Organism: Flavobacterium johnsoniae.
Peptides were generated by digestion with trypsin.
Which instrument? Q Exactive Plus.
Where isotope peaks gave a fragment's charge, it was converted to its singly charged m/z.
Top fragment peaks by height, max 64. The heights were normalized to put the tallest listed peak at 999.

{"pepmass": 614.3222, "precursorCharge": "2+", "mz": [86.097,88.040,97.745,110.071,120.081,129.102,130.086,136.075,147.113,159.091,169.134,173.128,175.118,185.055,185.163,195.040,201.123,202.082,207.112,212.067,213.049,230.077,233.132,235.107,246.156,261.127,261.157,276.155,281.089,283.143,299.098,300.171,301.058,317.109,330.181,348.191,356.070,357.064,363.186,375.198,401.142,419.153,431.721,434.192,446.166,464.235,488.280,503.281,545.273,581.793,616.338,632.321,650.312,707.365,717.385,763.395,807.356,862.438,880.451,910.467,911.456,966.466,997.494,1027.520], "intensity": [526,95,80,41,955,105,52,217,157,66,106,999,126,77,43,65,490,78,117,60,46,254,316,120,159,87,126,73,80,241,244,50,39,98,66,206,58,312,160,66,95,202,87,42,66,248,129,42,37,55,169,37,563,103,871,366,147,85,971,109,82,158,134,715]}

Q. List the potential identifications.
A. SLFYTQLEAR
Assignment confidence: 0.99

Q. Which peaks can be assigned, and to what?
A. 175.118 = y1 | 246.156 = y2 | 375.198 = y3 | 488.280 = y4 | 616.338 = y5 | 717.385 = y6 | 880.451 = y7 | 1027.520 = y8 | 201.123 = b2 | 348.191 = b3 | 862.438 = y7-H2O | 431.721 = y7-H2O++ | 330.181 = b3-H2O | 173.128 = a2 | 261.157 = internal-LF | 86.097 = imm. L/I | 120.081 = imm. F | 136.075 = imm. Y